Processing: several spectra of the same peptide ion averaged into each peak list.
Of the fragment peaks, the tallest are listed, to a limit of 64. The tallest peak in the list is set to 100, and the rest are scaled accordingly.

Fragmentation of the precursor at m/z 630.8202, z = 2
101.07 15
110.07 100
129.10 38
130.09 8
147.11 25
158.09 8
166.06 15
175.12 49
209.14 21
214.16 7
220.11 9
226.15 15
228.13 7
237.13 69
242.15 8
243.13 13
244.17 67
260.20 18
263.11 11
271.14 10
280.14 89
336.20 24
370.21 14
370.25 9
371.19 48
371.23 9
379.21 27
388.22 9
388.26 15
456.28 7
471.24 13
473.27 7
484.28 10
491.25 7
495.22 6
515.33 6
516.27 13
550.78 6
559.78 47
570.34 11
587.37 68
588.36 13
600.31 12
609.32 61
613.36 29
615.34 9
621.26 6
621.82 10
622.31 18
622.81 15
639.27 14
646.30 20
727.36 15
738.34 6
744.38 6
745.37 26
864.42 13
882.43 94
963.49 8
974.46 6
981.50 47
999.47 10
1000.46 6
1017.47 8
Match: (+43.01)-VHVHVEEGSPK [secure]
Elemental formula: C54H85N17O18; Matched intensity: 65%; Bond coverage: 9 of 10
Fragment annotation: 147.11 y1, 244.17 y2, 388.22 y4, 646.30 y6, 745.37 y7, 882.43 y8, 981.50 y9, 491.25 y9++, 559.78 y10++, 280.14 b2, 379.21 b3, 516.27 b4, 615.34 b5, 744.38 b6, 1017.47 b9, 129.10 y1-H2O, 130.09 y1-NH3, 226.15 y2-H2O, 370.21 y4-H2O, 371.19 y4-NH3, 727.36 y7-H2O, 864.42 y8-H2O, 963.49 y9-H2O, 550.78 y10-H2O++, 999.47 b9-H2O, 621.82 precursor-H2O++, 209.14 internal HV-CO, 237.13 internal HV, 336.20 internal VHV, 473.27 internal HVHV, 495.22 internal HVEE, 110.07 imm H, 1000.46 b9-H2O isotope

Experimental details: Origin (species): Escherichia coli. Method used for fragmentation: HCD.